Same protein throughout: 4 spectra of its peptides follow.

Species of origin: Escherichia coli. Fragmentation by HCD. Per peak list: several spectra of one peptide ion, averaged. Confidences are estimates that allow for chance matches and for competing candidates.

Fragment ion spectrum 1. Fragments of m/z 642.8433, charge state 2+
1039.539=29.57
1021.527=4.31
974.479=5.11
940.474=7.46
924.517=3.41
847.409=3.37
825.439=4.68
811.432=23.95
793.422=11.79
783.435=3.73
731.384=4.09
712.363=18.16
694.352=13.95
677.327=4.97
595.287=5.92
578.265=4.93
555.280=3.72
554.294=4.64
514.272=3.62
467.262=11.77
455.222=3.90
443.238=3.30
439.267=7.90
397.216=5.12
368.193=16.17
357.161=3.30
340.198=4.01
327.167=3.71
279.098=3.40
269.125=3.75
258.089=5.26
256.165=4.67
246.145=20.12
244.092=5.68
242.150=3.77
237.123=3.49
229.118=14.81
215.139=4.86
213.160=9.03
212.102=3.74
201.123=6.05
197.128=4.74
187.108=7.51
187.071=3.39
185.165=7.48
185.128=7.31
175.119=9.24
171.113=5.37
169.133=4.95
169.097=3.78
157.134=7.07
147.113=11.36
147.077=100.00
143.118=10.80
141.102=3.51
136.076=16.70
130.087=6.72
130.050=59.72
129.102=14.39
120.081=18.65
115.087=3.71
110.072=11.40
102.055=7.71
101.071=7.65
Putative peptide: VPNGVSGTVIDVQ, 99%
Fragment ions:
- 101.071: Imm-Q
- 130.050: y1-NH3
- 147.077: y1
- 169.097: int VS-H2O
- 169.133: a2
- 185.165: int VI-CO
- 187.108: int VS
- 197.128: b2
- 201.123: int TV
- 212.102: int PN
- 213.160: int VI
- 229.118: y2-NH3
- 246.145: y2
- 269.125: int PNG
- 340.198: a4
- 368.193: b4
- 439.267: a5
- 455.222: int PNGVS
- 467.262: b5
- 554.294: b6
- 694.352: b8-H2O
- 712.363: b8
- 783.435: a9
- 793.422: b9-H2O
- 811.432: b9
- 924.517: b10
- 1021.527: b11-H2O
- 1039.539: b11

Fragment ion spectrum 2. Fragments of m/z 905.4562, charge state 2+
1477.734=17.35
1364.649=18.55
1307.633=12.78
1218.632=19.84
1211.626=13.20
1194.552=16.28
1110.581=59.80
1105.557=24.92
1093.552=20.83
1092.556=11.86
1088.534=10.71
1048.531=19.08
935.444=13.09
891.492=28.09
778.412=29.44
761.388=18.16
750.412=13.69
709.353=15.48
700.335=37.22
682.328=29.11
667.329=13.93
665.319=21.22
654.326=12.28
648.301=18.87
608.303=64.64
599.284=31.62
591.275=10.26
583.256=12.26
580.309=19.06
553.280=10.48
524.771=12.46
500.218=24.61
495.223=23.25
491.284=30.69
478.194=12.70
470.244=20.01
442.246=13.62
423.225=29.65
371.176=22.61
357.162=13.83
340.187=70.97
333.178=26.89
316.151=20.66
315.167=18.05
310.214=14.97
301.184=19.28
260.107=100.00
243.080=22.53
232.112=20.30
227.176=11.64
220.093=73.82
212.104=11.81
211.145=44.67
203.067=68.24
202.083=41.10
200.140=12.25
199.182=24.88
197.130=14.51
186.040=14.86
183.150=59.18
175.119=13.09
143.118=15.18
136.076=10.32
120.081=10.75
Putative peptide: VC[Carbamidomethyl]PIETPEGPNIGLINS, 99%
Fragment ions:
- 183.150: int PI-CO
- 199.182: int LI-CO
- 202.083: y2-H2O
- 203.067: y2-NH3
- 211.145: int PI
- 212.104: int PN
- 220.093: y2
- 227.176: int LI
- 232.112: a2
- 260.107: b2
- 315.167: y3-H2O
- 316.151: y3-NH3
- 333.178: y3
- 340.187: int PIE
- 357.162: b3
- 371.176: int C[Carbamidomethyl]PI
- 442.246: a4
- 470.244: b4
- 495.223: int PEGPN
- 500.218: int C[Carbamidomethyl]PIE
- 599.284: b5
- 608.303: int PEGPNI
- 667.329: int PIETPE
- 682.328: b6-H2O
- 700.335: b6
- 1093.552: y11-NH3
- 1110.581: y11
- 1194.552: b11
- 1211.626: y12
- 1307.633: b12
- 1364.649: b13
- 1477.734: b14

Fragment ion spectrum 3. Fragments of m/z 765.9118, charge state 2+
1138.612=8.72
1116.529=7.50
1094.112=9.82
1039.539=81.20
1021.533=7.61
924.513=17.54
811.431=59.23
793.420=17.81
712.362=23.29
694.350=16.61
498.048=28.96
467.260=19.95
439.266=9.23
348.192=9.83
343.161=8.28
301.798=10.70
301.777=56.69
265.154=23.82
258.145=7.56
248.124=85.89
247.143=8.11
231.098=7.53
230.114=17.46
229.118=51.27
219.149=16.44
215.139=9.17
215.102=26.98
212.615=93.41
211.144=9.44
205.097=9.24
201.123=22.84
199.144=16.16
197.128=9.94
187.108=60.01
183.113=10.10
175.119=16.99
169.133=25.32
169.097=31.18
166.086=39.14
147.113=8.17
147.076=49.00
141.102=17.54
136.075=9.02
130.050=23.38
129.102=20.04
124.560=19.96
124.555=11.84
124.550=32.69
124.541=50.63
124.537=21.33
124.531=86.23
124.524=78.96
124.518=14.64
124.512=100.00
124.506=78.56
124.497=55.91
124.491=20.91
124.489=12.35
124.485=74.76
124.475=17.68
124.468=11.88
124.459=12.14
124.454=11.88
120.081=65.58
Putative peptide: VPNGVSGTVIDVQVF, 99%
Fragment ions:
- 120.081: Imm-F
- 166.086: y1
- 169.133: a2
- 197.128: b2
- 247.143: y2-H2O
- 258.145: int GTV
- 265.154: y2
- 343.161: int DVQ
- 439.266: a5
- 467.260: b5
- 694.350: b8-H2O
- 712.362: b8
- 793.420: b9-H2O
- 811.431: b9
- 924.513: b10
- 1021.533: b11-H2O
- 1039.539: b11
- 1138.612: b12

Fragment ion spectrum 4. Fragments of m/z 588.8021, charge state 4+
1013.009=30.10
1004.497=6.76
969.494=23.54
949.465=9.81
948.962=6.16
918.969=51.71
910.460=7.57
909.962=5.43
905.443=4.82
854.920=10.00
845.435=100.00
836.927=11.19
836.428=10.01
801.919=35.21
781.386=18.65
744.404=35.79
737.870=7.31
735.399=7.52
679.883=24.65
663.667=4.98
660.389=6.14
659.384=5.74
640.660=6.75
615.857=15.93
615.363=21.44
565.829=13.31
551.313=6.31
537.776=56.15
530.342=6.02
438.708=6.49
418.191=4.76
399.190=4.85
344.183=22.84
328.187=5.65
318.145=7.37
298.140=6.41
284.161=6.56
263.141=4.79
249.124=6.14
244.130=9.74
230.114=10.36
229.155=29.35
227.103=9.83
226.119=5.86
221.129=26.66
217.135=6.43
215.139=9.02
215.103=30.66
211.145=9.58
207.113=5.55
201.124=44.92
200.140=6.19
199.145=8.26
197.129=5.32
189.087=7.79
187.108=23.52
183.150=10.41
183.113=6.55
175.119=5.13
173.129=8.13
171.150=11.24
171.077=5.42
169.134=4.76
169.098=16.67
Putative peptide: VDLSTFSDEEVMRLAENLRK, 99%
Fragment ions:
- 171.077: int ST-H2O
- 173.129: int LS-CO
- 183.113: int LS-H2O
- 187.108: a2
- 189.087: int ST
- 200.140: y3-NH3²⁺
- 201.124: int LS
- 215.103: b2
- 221.129: int TF-CO
- 249.124: int TF
- 328.187: b3
- 530.342: y4
- 565.829: y9²⁺
- 615.363: y10²⁺
- 615.857: y10²⁺ isotope
- 659.384: y5
- 679.883: y11²⁺
- 735.399: y12-H2O²⁺
- 744.404: y12²⁺
- 801.919: y13²⁺
- 836.428: y14-H2O²⁺
- 836.927: y14-NH3²⁺
- 845.435: y14²⁺
- 909.962: y15-H2O²⁺
- 910.460: y15-NH3²⁺
- 918.969: y15²⁺
- 969.494: y16²⁺
- 1004.497: y17-NH3²⁺
- 1013.009: y17²⁺

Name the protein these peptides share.
DNA-directed RNA polymerase subunit beta (rpoB, P0A8V2).

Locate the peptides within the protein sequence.
VCPIETPEGPNIGLINS (558-574), VPNGVSGTVIDVQ (920-932), VPNGVSGTVIDVQVF (920-934), VDLSTFSDEEVMRLAENLRK (1159-1178).

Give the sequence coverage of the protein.
4% of the protein: 52 of 1342 residues.